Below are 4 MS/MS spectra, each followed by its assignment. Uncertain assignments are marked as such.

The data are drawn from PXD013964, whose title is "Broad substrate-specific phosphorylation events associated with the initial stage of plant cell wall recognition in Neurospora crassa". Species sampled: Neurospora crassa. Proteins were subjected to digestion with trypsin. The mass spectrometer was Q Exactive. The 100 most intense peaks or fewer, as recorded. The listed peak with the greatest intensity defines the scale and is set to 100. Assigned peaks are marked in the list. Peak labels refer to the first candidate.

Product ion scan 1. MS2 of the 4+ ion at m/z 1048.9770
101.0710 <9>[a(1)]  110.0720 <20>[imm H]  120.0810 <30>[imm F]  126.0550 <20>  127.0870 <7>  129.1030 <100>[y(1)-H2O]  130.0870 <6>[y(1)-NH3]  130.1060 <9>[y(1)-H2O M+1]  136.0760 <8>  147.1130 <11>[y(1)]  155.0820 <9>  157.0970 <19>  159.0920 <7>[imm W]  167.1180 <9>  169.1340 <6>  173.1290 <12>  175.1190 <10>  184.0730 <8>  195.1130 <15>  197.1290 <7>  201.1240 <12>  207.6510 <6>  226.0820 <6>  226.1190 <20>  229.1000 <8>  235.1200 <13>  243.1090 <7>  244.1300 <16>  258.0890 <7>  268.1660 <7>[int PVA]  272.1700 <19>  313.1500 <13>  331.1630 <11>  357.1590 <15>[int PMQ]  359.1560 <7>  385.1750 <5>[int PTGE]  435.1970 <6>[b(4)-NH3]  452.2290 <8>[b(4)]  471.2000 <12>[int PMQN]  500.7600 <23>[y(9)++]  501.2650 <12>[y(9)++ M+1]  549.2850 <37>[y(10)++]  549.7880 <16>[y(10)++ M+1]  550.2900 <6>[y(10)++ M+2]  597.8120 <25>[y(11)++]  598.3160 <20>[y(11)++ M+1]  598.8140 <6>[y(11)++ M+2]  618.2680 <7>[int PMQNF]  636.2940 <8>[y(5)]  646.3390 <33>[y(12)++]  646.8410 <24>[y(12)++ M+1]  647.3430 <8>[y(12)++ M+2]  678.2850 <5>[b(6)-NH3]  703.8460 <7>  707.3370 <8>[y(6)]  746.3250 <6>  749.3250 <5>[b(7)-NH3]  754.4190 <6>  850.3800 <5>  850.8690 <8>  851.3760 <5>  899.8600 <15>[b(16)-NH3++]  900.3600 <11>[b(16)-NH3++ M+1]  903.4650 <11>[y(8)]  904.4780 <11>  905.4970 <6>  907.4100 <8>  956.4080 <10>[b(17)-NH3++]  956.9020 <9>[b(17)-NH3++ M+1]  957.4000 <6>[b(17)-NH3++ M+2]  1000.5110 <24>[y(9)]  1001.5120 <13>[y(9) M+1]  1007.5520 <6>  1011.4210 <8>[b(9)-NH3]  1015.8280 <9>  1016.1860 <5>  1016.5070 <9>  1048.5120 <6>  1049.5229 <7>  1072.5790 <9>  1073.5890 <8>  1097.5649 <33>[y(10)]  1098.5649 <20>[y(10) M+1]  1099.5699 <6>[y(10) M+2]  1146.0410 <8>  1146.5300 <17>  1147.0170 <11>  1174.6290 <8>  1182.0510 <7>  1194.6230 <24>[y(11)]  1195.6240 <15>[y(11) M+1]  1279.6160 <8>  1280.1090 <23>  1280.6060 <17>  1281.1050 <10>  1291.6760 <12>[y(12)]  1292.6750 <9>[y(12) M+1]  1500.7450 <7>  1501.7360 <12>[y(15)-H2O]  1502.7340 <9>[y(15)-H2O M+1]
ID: QSVHQDAFDVHS[Phospho]PTGEIPMQNFQNGGPPPPPVASSWEK
Assignment confidence: 55%
Neutral mass: 4191.879 Da

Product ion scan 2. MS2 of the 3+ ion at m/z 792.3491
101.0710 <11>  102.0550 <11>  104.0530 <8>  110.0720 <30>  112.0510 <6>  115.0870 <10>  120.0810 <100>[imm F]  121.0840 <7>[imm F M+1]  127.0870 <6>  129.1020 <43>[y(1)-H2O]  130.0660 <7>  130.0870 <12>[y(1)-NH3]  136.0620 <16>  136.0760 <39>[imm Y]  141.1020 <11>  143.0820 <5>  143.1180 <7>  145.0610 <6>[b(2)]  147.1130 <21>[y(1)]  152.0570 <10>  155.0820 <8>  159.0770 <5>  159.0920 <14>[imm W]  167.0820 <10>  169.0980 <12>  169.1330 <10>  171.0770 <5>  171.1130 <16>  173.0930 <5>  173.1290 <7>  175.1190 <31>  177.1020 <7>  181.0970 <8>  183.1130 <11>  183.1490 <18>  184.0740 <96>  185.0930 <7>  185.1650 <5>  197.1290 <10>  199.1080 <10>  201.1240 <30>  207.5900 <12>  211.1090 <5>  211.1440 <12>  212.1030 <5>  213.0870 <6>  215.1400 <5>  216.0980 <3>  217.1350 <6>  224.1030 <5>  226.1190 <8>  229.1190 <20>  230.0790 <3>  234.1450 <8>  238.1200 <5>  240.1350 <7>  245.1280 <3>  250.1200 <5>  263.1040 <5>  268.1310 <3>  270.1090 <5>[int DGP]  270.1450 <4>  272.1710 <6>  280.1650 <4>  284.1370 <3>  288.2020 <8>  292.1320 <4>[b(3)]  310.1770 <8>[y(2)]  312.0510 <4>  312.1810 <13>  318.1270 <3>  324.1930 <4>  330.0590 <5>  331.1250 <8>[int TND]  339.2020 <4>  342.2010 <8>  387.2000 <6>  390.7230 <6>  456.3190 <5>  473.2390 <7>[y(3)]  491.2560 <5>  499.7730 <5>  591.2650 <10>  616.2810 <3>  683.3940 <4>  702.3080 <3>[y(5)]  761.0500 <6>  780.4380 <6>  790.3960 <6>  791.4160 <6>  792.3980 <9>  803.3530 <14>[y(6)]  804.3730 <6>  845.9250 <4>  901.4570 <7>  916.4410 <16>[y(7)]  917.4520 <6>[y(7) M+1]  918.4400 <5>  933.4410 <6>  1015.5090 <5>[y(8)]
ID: SGFDGPWTFS[Phospho]PTVLTNDYYK
Assignment confidence: 75%
Could also be: SGFDGPWT[Phospho]FSPTVLTNDYYK [10%]
Localization is not certain.
Neutral mass: 2374.025 Da

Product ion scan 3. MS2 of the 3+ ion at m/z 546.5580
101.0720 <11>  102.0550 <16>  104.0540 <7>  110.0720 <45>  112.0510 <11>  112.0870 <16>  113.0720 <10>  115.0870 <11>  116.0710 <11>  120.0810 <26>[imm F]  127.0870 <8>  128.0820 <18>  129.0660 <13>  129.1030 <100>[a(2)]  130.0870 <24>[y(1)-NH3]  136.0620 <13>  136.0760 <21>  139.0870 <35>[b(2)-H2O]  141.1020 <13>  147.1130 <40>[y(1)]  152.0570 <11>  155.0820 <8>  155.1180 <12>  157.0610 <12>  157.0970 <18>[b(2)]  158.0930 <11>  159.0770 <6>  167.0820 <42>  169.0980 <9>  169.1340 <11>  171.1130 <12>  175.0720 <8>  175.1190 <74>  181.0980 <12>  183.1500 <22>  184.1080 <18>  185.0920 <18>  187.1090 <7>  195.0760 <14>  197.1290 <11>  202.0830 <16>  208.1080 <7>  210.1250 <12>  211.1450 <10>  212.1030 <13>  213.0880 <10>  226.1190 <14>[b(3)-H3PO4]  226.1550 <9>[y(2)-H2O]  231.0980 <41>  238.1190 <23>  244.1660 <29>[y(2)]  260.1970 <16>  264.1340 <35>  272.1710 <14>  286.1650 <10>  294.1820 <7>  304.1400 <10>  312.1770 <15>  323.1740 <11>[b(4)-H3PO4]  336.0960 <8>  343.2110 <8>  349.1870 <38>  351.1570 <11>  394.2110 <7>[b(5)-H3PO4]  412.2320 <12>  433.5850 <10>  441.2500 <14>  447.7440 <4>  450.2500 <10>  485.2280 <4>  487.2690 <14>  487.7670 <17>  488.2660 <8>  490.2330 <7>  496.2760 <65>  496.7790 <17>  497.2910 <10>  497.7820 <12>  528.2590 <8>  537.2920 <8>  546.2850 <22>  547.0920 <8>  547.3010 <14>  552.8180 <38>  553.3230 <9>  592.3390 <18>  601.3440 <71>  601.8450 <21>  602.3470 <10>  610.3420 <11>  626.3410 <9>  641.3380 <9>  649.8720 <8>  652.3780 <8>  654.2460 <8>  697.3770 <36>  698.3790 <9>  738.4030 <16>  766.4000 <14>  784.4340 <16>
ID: GVS[Phospho]PASS[Phospho]VGGSNSFPK
Assignment confidence: 25%
Could also be: GVS[Phospho]PAS[Phospho]SVGGSNSFPK [15%]; GVS[Phospho]PASSVGGSNS[Phospho]FPK [15%]; GVSPASS[Phospho]VGGSNS[Phospho]FPK [10%]
Localization is not certain.
Neutral mass: 1636.652 Da

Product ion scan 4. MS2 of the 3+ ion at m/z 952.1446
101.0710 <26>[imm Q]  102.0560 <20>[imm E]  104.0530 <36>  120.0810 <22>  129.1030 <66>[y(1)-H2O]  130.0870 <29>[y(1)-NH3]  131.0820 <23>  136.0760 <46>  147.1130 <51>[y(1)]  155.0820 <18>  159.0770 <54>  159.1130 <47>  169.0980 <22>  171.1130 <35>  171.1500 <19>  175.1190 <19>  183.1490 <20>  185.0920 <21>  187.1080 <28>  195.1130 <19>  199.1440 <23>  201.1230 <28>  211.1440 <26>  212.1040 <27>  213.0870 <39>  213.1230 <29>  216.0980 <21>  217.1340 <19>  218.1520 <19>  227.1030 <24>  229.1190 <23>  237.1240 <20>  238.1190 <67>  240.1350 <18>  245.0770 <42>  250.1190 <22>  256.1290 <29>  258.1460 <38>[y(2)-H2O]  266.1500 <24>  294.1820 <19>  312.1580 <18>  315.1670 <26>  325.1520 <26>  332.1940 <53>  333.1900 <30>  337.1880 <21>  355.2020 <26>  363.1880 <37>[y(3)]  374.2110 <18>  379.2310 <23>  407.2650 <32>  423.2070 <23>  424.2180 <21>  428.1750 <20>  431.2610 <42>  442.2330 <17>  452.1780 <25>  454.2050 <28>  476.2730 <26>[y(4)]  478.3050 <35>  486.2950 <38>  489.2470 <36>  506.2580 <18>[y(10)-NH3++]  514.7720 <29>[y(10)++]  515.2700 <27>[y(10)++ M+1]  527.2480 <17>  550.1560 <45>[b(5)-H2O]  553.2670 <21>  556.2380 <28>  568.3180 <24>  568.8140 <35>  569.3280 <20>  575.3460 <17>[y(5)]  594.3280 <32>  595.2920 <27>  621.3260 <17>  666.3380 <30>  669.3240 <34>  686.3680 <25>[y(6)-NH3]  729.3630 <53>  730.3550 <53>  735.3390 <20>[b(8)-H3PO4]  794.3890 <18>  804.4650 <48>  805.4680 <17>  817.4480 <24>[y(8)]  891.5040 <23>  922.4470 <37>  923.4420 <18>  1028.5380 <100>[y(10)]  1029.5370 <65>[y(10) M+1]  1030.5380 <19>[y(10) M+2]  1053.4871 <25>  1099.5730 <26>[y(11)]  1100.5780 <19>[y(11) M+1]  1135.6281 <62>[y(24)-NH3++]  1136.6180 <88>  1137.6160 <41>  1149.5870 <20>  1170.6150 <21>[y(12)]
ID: SDS[Phospho]PTPPAIVSPGTVVVAAPNGGQVLSEK
Assignment confidence: 45%
Could also be: SDSPT[Phospho]PPAIVSPGTVVVAAPNGGQVLSEK [35%]; S[Phospho]DSPTPPAIVSPGTVVVAAPNGGQVLSEK [10%]
Localization is not certain.
Neutral mass: 2853.412 Da